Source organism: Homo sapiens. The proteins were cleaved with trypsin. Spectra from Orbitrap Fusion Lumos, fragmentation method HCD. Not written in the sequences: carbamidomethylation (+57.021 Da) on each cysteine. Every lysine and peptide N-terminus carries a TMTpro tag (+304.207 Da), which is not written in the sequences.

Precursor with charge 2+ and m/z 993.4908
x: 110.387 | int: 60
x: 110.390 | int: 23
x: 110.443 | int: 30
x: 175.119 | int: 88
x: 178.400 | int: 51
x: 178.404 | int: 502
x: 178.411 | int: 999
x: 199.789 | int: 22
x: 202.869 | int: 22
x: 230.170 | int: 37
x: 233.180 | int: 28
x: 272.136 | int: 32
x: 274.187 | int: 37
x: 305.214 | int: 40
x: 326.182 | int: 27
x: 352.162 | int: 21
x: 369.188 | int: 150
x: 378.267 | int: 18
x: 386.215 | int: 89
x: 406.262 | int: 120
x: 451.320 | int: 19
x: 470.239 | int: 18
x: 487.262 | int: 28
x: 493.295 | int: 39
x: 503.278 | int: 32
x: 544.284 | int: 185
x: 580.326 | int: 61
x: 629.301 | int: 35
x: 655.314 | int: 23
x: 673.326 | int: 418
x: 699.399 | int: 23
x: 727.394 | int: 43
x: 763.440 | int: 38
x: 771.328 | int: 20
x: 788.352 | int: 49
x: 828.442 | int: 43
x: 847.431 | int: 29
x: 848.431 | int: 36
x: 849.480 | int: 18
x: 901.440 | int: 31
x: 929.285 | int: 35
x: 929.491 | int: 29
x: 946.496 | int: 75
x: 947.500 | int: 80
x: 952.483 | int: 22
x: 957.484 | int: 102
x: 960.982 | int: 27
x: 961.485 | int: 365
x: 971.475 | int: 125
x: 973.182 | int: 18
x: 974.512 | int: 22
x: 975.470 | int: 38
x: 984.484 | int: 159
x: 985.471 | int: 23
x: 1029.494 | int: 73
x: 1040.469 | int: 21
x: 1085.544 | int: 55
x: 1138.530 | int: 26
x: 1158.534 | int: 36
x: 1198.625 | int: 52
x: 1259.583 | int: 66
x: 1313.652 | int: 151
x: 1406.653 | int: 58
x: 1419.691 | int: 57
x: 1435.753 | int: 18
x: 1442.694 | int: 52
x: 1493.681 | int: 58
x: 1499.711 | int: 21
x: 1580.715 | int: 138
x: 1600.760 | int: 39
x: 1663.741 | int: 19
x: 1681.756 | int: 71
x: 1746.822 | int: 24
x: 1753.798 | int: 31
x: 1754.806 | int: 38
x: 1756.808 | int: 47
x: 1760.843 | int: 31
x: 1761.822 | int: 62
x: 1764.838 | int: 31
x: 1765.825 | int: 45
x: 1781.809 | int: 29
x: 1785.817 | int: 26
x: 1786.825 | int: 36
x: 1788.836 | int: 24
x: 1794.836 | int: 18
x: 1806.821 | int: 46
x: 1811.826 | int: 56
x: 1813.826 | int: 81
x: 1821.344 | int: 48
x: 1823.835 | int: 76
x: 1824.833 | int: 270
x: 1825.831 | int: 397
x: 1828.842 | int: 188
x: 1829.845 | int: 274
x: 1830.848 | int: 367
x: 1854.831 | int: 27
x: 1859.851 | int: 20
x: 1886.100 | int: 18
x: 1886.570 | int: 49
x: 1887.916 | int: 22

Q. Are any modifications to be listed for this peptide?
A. No, none.

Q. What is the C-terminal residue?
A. Residue: arginine (R).

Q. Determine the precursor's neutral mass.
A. Using (m/z − 1.00728) × 2, the mass is 1984.967 Da.

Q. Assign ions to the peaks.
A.
y1: 175.119
y3: 386.215
y4: 487.262
y5: 544.284
y6: 673.326
y7: 788.352
y8: 901.440
y9: 1029.494
y10: 1158.534
y11: 1259.583
y12: 1406.653
y13: 1493.681
y14: 1580.715
b1: 406.262
b2: 493.295
b3: 580.326
b4: 727.394
b5: 828.442
b6: 957.484
b7: 1085.544
b8: 1198.625
b9: 1313.652
b10: 1442.694
b11: 1499.711
b12: 1600.760
y2-NH3: 272.136
y3-NH3: 369.188
y4-NH3: 470.239
y6-H2O: 655.314
y7-NH3: 771.328
b14-NH3: 1794.836
a1: 378.267
a4: 699.399
a6: 929.491
prec-H2O++: 984.484
intact tag: 305.214

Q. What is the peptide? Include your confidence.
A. TSSFTEQLDEGTPNR
Match probability: 99%